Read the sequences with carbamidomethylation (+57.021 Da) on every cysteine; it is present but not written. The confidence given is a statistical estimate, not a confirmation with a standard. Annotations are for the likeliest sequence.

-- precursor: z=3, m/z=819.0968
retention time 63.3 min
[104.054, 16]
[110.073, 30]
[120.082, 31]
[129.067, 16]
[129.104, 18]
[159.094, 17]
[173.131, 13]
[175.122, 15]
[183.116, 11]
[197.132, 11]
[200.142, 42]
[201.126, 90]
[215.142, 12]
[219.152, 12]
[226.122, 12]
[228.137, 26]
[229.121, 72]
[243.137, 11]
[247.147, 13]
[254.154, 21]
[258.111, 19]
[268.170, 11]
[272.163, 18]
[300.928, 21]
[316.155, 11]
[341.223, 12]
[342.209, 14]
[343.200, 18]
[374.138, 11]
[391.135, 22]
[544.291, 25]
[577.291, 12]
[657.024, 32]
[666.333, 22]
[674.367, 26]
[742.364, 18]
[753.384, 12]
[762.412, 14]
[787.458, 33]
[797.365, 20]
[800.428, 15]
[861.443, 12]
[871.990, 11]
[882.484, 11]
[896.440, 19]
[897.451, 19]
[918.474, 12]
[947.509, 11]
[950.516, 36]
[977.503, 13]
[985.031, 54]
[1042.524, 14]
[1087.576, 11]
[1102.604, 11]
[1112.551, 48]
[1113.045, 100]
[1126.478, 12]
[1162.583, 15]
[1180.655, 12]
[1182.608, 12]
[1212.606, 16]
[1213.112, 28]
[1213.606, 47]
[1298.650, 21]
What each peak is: 175.122 y1, 674.367 y6, 787.458 y7, 950.516 y8, 1087.576 y9, 544.291 y9^2, 871.990 y14^2, 985.031 y16^2, 374.138 b3, 1182.608 b10, 753.384 b12^2, 110.073 Imm-H, 120.082 Imm-F, 159.094 Imm-W
Peptide call: (pyro)-QDFLPEKDIIWHYIGNLQSR 0.90
Modifications: cyclisation to pyroglutamate on the N-terminus
Molecular formula: C114H167N29O32
Calculated mass: 2454.2332 Da
Mass error: +14.4 ppm
Explained intensity: 23%
Bonds covered: 9 of 19
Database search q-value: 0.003
From protein: Pyridoxal phosphate homeostasis protein (RAK27_15930, A0AAW9K5Z9)
Residues: 65-84
Organism: Carnobacterium maltaromaticum
Residues whose order the peaks leave open: Q1-F3, P5-E6, K7-I10, G15-S19

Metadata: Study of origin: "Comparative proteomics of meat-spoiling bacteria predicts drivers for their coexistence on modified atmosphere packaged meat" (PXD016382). Sample conditions: material: bacterial cells; medium: meat simulation medium; time: exponential growth phase. Proteolysis was carried out with trypsin. The instrument in this experiment was Q Exactive HF-X; ions were fragmented by HCD.